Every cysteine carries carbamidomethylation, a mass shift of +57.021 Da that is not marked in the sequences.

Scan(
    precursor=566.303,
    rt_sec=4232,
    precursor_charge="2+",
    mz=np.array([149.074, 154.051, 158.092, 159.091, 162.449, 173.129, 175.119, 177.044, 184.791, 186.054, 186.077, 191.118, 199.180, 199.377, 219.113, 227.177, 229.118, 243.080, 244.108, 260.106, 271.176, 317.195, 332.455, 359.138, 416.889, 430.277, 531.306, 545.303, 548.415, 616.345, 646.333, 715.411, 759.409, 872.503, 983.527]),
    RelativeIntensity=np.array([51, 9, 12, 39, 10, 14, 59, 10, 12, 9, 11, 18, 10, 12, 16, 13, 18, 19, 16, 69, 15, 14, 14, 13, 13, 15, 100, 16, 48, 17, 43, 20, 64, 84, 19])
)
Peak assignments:
* 175.119 = y1
* 531.306 = y4
* 646.333 = y5
* 759.409 = y6
* 872.503 = y7
* 260.106 = b2
* 158.092 = y1-NH3
* 271.176 = y2-NH3
* 983.527 = y8-NH3
* 243.080 = b2-NH3
* 199.180 = LL-CO internal
* 227.177 = LL internal
* 229.118 = LD internal
* 244.108 = GW internal
* 359.138 = DGW internal
* 159.091 = imm W
What it could be:
#1 MQLLDGWLR | 99%
Modified residues: none; Intensity explained: 64%; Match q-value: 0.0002; Organism: Madurella mycetomatis; Specificity: one end was not made by the enzyme; Residues the ladder does not order: M1-Q2, G6-L8

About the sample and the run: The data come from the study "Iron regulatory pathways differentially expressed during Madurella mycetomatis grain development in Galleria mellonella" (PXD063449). organism=Madurella mycetomatis. Digestion of the proteins employed trypsin. Fragmentation was carried out by HCD, with Q Exactive as the instrument.